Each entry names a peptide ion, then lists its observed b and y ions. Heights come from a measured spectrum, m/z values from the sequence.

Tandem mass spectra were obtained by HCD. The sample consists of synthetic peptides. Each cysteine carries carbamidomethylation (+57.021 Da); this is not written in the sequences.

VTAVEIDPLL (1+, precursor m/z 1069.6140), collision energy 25
245.19   1 y2+; 272.16   6 b3+; 342.24   34 y3+; 371.23   20 b4+; 457.27   25 y4+; 500.27   37 b5+; 570.35   9 y5+; 613.36   41 b6+;
699.39   9 y6+; 728.38   100 b7+; 798.46   5 y7+; 825.44   7 b8+; 869.50   3 y8+; 938.52   18 b9+

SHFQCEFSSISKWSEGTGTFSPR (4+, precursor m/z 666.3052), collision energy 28
175.12   26 y1+; 225.10   37 b2+; 253.64   8 y4++; 272.17   11 y2+; 359.20   44 y3+; 372.17   18 b3+; 383.20   7 y7++; 395.15   32 b6++;
468.69   27 b7++; 500.23   32 b4+; 506.27   66 y4+; 512.20   12 b8++; 576.28   11 y16+++; 607.32   32 y5+; 660.26   23 b5+; 664.34   39 y6+;
668.32   8 y18+++; 676.83   11 y12++; 720.35   31 y13++; 765.39   10 y7+; 776.89   18 y14++; 789.30   100 b6+; 820.41   23 y15++; 863.92   36 y16++;
936.37   26 b7+; 937.46   25 y17++; 949.41   10 b16++; 1023.40   9 b8+; 1028.45   9 b18++; 1038.49   20 y10+; 1110.43   8 b9+; 1224.56   7 y11+

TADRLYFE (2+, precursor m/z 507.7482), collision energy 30
148.06   67 y1+; 173.09   17 b2+; 279.16   1 b5++; 295.13   57 y2+; 360.69   4 b6++; 434.22   1 b7++; 444.22   14 b4+; 557.30   20 b5+;
720.37   100 b6+; 727.38   4 y5+; 842.40   46 y6+; 867.44   35 b7+; 913.44   16 y7+

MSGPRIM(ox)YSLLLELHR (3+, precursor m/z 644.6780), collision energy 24
175.12   14 y1+; 312.18   18 y2+; 334.20   11 y5++; 390.74   21 y6++; 395.19   4 b7++; 425.26   25 y3+; 447.28   7 y7++; 476.72   7 b8++;
490.80   7 y8++; 520.24   25 b9++; 554.30   68 y4+; 576.78   25 b10++; 633.32   36 b11++; 642.34   7 b6+; 667.39   100 y5+; 689.86   7 b12++;
754.39   11 b13++; 780.47   50 y6+; 879.46   11 b15++; 893.56   11 y7+; 952.44   4 b8+; 980.59   7 y8+; 1039.47   14 b9+; 1152.55   25 b10+;
1265.64   7 b11+

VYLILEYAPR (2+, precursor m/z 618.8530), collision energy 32
175.12   3 y1+; 263.14   98 b2+; 272.17   14 y2+; 343.21   11 y3+; 374.70   1 y6++; 376.22   48 b3+; 489.31   7 b4+; 506.27   33 y4+;
602.39   1 b5+; 635.31   48 y5+; 748.40   100 y6+; 861.48   61 y7+; 974.57   62 y8+; 1137.63   7 y9+

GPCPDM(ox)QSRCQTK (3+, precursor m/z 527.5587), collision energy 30
147.11   2 y1+; 155.08   14 b2+; 248.16   2 y2+; 315.11   21 b3+; 527.74   9 y8++; 585.26   5 y9++; 633.78   100 y10++; 713.80   43 y11++;
779.38   1 y6+

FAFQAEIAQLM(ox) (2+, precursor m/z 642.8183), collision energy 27
166.05   88 y1+; 219.11   14 b2+; 279.14   100 y2+; 366.18   6 b3+; 407.20   17 y3+; 478.23   31 y4+; 494.24   9 b4+; 565.28   12 b5+;
591.32   15 y5+; 694.32   26 b6+; 720.36   5 y6+; 791.40   5 y7+; 807.40   27 b7+; 878.44   17 b8+; 919.46   3 y8+; 1006.50   21 b9+;
1119.58   14 b10+

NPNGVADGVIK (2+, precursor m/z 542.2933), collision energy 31
147.11   36 y1+; 212.10   37 b2+; 260.20   32 y2+; 326.15   6 b3+; 359.27   3 y3+; 383.17   5 b4+; 416.29   35 y4+; 482.24   4 b5+;
485.27   78 y10++; 531.31   28 y5+; 553.27   1 b6+; 602.35   100 y6+; 701.42   17 y7+; 725.32   3 b8+; 758.44   78 y8+; 824.39   5 b9+;
872.48   39 y9+; 969.54   2 y10+

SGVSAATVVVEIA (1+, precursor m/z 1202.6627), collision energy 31
244.13   14 b3+; 331.16   28 b4+; 402.20   34 b5+; 473.24   69 b6+; 574.28   76 b7+; 673.35   100 b8+; 772.42   100 b9+; 871.49   31 b10+;
1000.53   14 b11+

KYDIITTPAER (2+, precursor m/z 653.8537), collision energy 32
175.12   24 y1+; 292.17   18 b2+; 304.16   1 y2+; 375.20   1 y3+; 407.19   31 b3+; 472.25   29 y4+; 520.28   21 b4+; 573.30   25 y5+;
633.36   12 b5+; 674.35   100 y6+; 734.41   3 b6+; 787.43   98 y7+; 835.46   3 b7+; 900.51   46 y8+; 1015.54   85 y9+; 1132.59   1 b10+;
1178.61   55 y10+

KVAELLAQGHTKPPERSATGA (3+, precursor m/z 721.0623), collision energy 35
147.08   2 y2+; 228.17   7 b2+; 299.21   3 b3+; 427.26   7 b8++; 428.25   3 b4+; 443.22   11 y9++; 507.27   2 y10++; 524.30   5 b10++;
541.33   2 b5+; 562.29   6 y6+; 626.33   3 y12++; 638.87   3 b12++; 654.42   2 b6+; 654.84   6 y13++; 718.87   4 y14++; 754.38   13 y15++;
788.39   13 y8+; 810.93   11 y16++; 867.47   13 y17++; 885.44   100 y9+; 910.54   2 b9+; 931.99   8 y18++; 967.51   32 y19++; 1008.06   2 b19++;
1013.54   18 y10+; 1017.04   10 y20++; 1047.59   3 b10+; 1114.59   14 y11+; 1148.64   4 b11+; 1251.64   3 y12+; 1308.67   6 y13+; 1436.72   2 y14+